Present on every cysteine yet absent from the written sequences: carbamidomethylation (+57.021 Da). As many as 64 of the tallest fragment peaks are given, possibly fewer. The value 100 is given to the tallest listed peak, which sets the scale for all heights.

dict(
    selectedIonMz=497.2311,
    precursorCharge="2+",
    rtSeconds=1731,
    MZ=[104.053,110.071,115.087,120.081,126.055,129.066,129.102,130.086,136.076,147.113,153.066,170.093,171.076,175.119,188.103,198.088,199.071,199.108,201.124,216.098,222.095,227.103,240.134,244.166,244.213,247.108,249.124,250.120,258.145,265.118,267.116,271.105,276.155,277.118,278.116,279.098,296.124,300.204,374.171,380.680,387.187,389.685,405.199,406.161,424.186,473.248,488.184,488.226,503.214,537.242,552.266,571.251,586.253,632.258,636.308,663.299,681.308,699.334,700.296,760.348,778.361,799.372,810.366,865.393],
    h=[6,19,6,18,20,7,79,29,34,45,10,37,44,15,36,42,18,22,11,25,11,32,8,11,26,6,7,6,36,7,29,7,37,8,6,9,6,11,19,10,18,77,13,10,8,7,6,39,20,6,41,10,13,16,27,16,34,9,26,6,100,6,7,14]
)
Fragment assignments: 147.113 is y1 +K, 276.155 is y2 +E, 405.199 is y3 +E, 552.266 is y4 +F, 681.308 is y5 +E, 778.361 is y6 +P, 389.685 is y6^2, 865.393 is y7 +S, 216.098 is b2 +QS, 129.102 is y1-H2O, 130.086 is y1-NH3, 258.145 is y2-H2O, 387.187 is y3-H2O, 663.299 is y5-H2O, 760.348 is y6-H2O, 380.680 is y6-H2O^2, 198.088 is b2-H2O, 199.071 is b2-NH3, 296.124 is b3-NH3, 424.186 is b4-H2O, 571.251 is b5-H2O, 700.296 is b6-H2O, 188.103 is a2, 488.226 is p-H2O^2, 199.108 is internal-PE-CO, 227.103 is internal-PE, 249.124 is internal-EF-CO, 277.118 is internal-EF, 374.171 is internal-PEF, 406.161 is internal-EFE, 503.214 is internal-PEFE, 632.258 is internal-PEFEE, 120.081 is Imm-F
Assignment: QSPEFEEK (confident, 99%)
Theoretical neutral mass: 992.4451 Da; Intensity explained: 68%; Bond coverage: 7 of 7; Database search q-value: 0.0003; Source protein: Ral GTPase-activating protein subunit alpha/beta N-terminal domain-containing protein (EHI_166480, C4M7F4); Protein positions: 469-476; Protein's organism: Entamoeba histolytica; Measured neutral mass: 992.448 Da

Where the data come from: Derived from Entamoeba histolytica HM-1:IMSS. Experimental condition: strain: HM-1:IMSS; material: trophozoites; genotype: empty vector (pEhEx-HA mock); treatment: DSP crosslinking; medium: BIS medium; extract: anti-HA co-immunoprecipitation eluate. Peptides were generated by digestion with trypsin. MS instrument: Orbitrap Fusion Lumos.